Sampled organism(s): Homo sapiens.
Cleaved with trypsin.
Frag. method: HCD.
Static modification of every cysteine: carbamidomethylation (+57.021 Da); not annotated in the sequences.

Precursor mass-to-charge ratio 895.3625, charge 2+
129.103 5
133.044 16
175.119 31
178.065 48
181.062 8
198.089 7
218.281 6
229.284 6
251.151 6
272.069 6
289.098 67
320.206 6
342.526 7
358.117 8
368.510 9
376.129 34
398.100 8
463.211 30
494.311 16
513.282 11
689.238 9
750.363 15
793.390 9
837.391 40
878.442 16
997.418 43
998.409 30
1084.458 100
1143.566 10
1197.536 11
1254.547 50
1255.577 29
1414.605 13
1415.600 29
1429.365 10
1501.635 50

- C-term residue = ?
  It is arginine (R).

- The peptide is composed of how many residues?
  Residue count: 15.

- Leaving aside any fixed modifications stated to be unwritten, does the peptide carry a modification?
  Nope.

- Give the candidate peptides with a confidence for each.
  CQSCGLSCSSSLCQR
Confidence: 99%

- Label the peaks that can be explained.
  a1 at 133.044, y1 at 175.119, b2-17 at 272.069, b2 at 289.098, b3-18 at 358.117, b3 at 376.129, y3 at 463.211, b6-17 at 689.238, y6 at 750.363, y7 at 837.391, y8 at 997.418, y9 at 1084.458, y10 at 1197.536, y11 at 1254.547, y12 at 1414.605, y13 at 1501.635

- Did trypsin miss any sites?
  Missed sites: 0.

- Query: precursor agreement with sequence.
  That is an error of +5.2 ppm, since the calculated m/z is 895.3579.